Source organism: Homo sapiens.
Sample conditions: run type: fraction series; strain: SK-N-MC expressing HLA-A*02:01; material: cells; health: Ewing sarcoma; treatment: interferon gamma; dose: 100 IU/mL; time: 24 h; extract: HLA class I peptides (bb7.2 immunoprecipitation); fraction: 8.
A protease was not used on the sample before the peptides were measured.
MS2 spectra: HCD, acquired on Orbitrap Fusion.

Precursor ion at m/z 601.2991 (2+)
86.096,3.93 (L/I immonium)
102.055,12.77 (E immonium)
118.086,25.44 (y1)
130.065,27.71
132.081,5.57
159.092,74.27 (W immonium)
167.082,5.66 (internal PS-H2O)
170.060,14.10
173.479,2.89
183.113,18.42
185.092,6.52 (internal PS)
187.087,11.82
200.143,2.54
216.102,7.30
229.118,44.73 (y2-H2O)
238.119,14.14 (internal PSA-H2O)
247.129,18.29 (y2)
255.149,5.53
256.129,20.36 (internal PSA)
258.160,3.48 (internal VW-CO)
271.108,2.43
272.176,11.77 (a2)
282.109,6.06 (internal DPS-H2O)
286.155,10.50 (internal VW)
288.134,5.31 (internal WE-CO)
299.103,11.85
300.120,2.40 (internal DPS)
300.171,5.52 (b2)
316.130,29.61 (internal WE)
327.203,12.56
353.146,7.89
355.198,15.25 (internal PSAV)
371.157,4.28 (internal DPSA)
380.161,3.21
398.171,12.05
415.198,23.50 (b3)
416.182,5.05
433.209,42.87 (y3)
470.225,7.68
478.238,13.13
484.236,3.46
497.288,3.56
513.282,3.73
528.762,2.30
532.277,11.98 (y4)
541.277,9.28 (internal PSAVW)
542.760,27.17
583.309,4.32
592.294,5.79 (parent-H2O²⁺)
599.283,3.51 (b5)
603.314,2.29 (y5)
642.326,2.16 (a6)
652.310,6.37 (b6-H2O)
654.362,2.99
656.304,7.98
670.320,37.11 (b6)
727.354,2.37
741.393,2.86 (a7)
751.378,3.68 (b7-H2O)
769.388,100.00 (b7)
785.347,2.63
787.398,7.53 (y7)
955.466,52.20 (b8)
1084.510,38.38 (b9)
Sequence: WLDPSAVWEV
Confidence in the match: very high, 99%
Alternative assignments: none
Mods: none
Share of listed intensity explained: 74%
Bonds covered: 7 of 9
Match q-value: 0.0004
Source protein: DNA ligase 1 (LIG1, P18858)
Taxon: Homo sapiens
Neutral mass: 1200.584 Da